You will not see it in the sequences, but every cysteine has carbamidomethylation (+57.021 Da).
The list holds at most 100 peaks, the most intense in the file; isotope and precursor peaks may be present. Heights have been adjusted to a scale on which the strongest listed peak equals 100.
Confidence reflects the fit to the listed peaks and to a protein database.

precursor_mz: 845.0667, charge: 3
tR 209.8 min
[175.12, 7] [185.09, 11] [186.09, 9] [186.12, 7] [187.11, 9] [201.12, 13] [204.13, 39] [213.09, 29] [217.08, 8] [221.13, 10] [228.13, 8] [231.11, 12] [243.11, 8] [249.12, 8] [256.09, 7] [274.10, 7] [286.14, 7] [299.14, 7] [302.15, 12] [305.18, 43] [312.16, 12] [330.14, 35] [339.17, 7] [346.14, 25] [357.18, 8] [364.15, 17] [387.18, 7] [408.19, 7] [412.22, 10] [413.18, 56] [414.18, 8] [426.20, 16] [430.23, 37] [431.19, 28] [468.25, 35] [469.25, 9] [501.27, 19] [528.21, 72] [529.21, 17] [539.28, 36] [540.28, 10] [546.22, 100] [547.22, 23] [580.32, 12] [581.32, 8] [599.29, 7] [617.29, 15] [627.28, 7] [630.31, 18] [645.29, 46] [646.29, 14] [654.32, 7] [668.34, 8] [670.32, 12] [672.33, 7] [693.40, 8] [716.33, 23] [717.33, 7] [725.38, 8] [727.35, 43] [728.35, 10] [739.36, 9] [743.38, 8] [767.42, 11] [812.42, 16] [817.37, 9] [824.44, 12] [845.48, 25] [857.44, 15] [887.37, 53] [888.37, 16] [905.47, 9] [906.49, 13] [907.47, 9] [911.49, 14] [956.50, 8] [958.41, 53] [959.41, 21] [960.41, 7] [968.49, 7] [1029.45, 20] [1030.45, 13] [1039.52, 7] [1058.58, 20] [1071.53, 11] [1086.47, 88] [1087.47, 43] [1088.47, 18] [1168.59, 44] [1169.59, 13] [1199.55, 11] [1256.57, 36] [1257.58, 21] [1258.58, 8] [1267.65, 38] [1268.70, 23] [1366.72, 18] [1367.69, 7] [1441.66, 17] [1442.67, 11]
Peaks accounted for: 204.13 [y2]; 305.18 [y3]; 468.25 [y4]; 539.28 [y5]; 670.32 [y6]; 727.35 [y7]; 887.37 [y8]; 958.41 [y9]; 1029.45 [y10]; 1086.47 [y11]; 1199.55 [y12]; 1256.57 [y13]; 1441.66 [y15]; 186.12 [y2-H2O]; 187.11 [y2-NH3]; 330.14 [b3-H2O]; 431.19 [b4-H2O]; 546.22 [b5-H2O]; 645.29 [b6-H2O]; 716.33 [b7-H2O]; 817.37 [b8-H2O]; 186.09 [internal-GQ]; 201.12 [internal-SL]; 217.08 [internal-TD]; 221.13 [internal-FT-CO]; 228.13 [internal-GLG]; 231.11 [internal-FT-H2O]; 243.11 [internal-GQG]; 249.12 [internal-FT]; 286.14 [internal-DVA]; 346.14 [internal-FTD-H2O]; 364.15 [internal-FTD]; 469.25 [y4 isotope]; 540.28 [y5 isotope]; 547.22 [b5-H2O isotope]; 646.29 [b6-H2O isotope]; 717.33 [b7-H2O isotope]; 728.35 [y7 isotope]; 888.37 [y8 isotope]; 959.41 [y9 isotope]; 960.41 [y9 2nd isotope]; 1030.45 [y10 isotope]; 1087.47 [y11 isotope]; 1088.47 [y11 2nd isotope]; 1257.58 [y13 isotope]; 1258.58 [y13 2nd isotope]; 1442.67 [y15 isotope]
Assignment: Q[+0.9840]AFTDVATGSLGQGLGAACGMAYTGK
Probability correct: 0.80
Other possibilities: QAFTDVATGSLGQGLGAACGMAYTGK via the M+1 peak, probability 0.15
Source protein: Transketolase (TKT, P29401)
Precursor neutral mass: 2532.178 Da

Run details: Derived from Homo sapiens. Conditions of this sample: material: cell line; strain: CAOV3. The sample was digested using trypsin. Fragmentation = HCD.